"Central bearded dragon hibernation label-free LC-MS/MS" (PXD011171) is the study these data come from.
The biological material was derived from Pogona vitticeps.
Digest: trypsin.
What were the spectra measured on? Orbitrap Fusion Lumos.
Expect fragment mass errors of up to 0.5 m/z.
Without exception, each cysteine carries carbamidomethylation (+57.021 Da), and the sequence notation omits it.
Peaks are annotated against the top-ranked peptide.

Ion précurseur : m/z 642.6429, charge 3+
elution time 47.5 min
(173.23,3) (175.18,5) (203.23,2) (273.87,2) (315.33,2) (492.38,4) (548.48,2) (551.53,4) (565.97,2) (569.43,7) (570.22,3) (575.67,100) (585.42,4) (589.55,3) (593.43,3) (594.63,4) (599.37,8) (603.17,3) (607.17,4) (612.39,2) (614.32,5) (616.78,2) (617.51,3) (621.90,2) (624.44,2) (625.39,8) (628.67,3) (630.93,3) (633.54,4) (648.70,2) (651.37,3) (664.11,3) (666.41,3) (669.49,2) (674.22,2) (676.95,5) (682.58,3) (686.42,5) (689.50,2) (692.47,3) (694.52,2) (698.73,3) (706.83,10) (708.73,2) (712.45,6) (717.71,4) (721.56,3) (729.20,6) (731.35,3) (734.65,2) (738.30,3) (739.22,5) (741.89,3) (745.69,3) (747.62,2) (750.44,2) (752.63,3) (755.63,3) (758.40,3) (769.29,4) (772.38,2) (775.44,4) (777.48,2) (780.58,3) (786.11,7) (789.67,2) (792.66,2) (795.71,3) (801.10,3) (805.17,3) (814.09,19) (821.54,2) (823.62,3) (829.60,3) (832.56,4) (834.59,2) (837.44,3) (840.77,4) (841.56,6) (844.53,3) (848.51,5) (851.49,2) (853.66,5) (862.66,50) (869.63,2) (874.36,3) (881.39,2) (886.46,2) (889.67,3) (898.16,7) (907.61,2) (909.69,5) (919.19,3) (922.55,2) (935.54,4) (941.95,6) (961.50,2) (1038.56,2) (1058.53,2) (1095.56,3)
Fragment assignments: y4 (492.38); y6 +GH (686.42); y8 +GM (874.36); y9 +S (961.50); y10 +P (1058.53); y15^2 (814.09); y16^2 +P (862.66); y16^3 (575.67); b2 +MA (203.23); b6 (599.37)
Best candidate: MAPGLERLPSGMGHGMER, secure
Molecular formula: C79H132N26O24S3
Monoisotopic mass: 1924.9070 Da
Mass error: -0.1 ppm
Cleavages seen: 8 of 17
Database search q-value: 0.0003
Residues whose order the peaks leave open: M1-A2, G4-E6, R7-L8, G11-M12, G13-H14, G15-R18